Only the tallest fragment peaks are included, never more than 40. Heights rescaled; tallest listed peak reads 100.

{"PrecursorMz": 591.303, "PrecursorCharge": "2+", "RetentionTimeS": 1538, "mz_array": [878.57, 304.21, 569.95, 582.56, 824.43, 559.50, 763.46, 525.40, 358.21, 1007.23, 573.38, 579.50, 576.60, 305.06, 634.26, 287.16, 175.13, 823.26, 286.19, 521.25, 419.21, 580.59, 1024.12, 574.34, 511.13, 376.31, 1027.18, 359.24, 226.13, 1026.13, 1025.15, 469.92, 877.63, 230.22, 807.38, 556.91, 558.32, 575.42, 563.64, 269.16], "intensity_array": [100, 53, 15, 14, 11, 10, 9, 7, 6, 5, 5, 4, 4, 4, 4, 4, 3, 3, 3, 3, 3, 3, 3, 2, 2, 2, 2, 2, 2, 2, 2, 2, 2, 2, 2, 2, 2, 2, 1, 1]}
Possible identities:
1) (tmt)-QYLEDER (prob. 0.99)
Mods: a TMT 6/10/11-plex tag on the N-terminus
Formula: C48[13C]4H81N12[15N]O18
Monoisotopic mass: 1180.5927 Da
Intensity explained: 70%
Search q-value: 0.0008
Observed mass: 1180.591 Da
Order taken from the database: none
Peak annotations: y1 = 175.13, y2-H2O = 286.19, y2-NH3 = 287.16, y2 = 304.21, b1 = 358.21, b1 13C = 359.24, y3 = 419.21, b2 = 521.25, p-H2O^2 = 582.56, b3 = 634.26, b4 = 763.46, y6 = 824.43, b5 = 878.57

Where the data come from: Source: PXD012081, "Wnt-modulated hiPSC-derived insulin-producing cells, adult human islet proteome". The sample is from Homo sapiens. The sample: run type: fraction series; material: hiPSC-derived pancreatic endocrine cells and adult pancreatic islets (mixed in TMT pool); extract: basic pH reversed-phase peptide fraction. Peptides were produced with trypsin as the protease. Fragmentation by CID; spectra measured on Orbitrap Fusion. MS2 resolution: low (0.5 m/z tolerance).